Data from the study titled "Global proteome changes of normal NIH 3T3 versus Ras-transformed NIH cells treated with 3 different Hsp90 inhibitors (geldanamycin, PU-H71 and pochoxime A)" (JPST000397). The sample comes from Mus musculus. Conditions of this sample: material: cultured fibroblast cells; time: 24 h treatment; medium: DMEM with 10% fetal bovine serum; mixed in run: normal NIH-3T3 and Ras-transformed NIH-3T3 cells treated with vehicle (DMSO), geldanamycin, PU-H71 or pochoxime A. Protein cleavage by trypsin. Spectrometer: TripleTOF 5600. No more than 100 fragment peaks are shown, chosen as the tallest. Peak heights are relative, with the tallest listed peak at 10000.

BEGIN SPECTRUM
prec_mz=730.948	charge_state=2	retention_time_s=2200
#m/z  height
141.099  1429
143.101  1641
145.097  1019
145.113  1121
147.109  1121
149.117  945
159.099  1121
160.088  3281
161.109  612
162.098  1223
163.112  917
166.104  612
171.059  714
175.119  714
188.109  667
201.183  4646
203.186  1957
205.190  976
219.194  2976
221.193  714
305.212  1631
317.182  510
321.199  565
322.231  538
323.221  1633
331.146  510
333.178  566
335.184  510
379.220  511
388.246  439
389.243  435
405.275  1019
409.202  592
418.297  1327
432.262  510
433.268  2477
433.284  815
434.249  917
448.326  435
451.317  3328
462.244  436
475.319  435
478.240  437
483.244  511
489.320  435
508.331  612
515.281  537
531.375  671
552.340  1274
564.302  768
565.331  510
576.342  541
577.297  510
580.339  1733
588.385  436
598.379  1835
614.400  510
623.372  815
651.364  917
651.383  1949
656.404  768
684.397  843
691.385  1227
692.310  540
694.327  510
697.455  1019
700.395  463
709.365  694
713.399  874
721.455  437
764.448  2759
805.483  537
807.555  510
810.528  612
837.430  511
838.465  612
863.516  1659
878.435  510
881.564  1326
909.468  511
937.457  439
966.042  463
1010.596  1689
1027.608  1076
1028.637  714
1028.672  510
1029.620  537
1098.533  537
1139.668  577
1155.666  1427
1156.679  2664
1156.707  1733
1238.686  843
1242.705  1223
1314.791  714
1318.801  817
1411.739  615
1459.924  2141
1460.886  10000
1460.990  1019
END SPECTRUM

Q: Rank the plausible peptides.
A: [+304.2054]-QFAIVFK[+304.2054] 0.99

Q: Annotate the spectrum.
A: 451.317 -> y1+ | 598.379 -> y2+ | 697.455 -> y3+ | 810.528 -> y4+ | 881.564 -> y5+ | 1028.637 -> y6+ | 433.268 -> b1+ | 580.339 -> b2+ | 651.383 -> b3+ | 764.448 -> b4+ | 863.516 -> b5+ | 1010.596 -> b6+ | 405.275 -> a1+ | 552.340 -> a2+ | 623.372 -> a3+ | 305.212 -> cleaved tag

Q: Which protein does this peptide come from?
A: Nuclear factor NF-kappa-B p105 subunit (Nfkb1, P25799), residues 306 to 312.

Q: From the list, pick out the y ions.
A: y1, y2, y3, y4, y5 and y6.

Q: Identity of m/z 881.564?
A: It is y5+ at m/z 881.564: the last 5 residues (AIVFK), charge 1+.

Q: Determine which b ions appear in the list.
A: b1, b2, b3, b4, b5 and b6.